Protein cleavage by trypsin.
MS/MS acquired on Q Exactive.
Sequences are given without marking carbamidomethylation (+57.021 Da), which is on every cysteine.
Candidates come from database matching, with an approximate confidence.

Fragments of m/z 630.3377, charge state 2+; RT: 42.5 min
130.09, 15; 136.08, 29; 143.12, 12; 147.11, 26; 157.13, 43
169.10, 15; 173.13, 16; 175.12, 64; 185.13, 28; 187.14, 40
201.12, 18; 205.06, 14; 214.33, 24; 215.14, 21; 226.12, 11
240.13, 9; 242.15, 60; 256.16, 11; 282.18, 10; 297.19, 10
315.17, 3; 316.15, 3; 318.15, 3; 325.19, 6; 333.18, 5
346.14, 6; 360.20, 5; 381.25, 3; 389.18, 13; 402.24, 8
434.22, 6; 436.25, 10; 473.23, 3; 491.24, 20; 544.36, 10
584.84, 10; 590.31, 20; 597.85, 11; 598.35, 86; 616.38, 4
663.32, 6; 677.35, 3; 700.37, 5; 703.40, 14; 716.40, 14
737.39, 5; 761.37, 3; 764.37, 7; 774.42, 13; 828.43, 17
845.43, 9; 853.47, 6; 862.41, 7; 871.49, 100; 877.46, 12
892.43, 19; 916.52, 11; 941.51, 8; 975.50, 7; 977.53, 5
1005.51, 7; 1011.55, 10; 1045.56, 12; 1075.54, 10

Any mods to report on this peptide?
Yes, list oxidation on M4.

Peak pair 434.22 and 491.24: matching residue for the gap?
The residue matching the gap of 57.02 is glycine (G), residue mass 57.02.

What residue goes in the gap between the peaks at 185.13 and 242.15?
Measured gap 57.02 versus residue mass 57.02: a match to glycine (G).

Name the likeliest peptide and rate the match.
ALGM[+15.9949]PAIVGTGEK 0.99

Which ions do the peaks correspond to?
130.09 → y1-NH3
147.11 → y1
157.13 → a2
185.13 → b2
242.15 → b3
282.18 → int PAI
315.17 → y3-H2O
316.15 → y3-NH3
318.15 → int LGM[+15.9949]
325.19 → b4-CH4SO
333.18 → y3
381.25 → int PAIV
389.18 → b4
434.22 → y4
436.25 → y9 2+
473.23 → y5-H2O
491.24 → y5
590.31 → y6
703.40 → y7
853.47 → y9-H2O
871.49 → y9
1011.55 → y11-CH4SO
1075.54 → y11

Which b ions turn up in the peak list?
b2, b3 and b4.

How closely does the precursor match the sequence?
Theoretical m/z = 630.3368, thus error = +1.4 ppm.

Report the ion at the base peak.
m/z 871.49 represents y9, namely the last 9 residues (PAIVGTGEK), charge 1+.

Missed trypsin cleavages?
No.